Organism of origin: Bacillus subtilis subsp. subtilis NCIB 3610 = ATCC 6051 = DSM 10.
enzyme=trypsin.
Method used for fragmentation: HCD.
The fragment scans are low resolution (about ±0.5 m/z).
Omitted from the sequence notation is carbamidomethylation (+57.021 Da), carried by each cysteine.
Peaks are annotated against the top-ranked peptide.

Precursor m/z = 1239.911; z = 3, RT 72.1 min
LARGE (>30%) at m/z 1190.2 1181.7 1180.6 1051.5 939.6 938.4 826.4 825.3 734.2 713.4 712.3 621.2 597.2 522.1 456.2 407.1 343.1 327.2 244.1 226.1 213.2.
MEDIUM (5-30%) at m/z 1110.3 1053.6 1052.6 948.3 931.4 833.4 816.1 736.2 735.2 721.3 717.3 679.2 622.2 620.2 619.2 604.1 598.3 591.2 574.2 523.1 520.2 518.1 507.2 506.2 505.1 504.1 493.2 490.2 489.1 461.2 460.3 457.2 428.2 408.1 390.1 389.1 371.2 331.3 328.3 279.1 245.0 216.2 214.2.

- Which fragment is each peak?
  331.3 y3 | 460.3 y4 | 597.2 y5 | 712.3 y6 | 825.3 y7 | 938.4 y8 | 1051.5 y9 | 1180.6 y10 | 621.2 y15(3+) | 213.2 b2 | 327.2 b3 | 456.2 b4 | 619.2 b5 | 734.2 b6 | 833.4 b7 | 948.3 b8 | 717.3 b6-NH3 | 428.2 a4 | 591.2 a5 or y10(2+) | 931.4 y15(2+) or b8-NH3 | 457.2 b4 iso1 | 598.3 y5 iso1 | 620.2 b5 iso1 | 713.4 y6 iso1 | 735.2 b6 iso1 | 826.4 y7 iso1 | 939.6 y8 iso1

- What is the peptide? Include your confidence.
  1. IVNEYDVDYQTCLEDCMELFELLIDHEAIK - 99%

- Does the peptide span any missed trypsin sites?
  It has none.

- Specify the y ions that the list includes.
  y3, y4, y5, y6, y7, y8, y9, y10 and y15.

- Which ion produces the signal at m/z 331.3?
  m/z 331.3 corresponds to y3, i.e. the last 3 residues (AIK), charge 1+.

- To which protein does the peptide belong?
  Uncharacterized protein YxbA (yxbA, P46325), residues 55 to 84.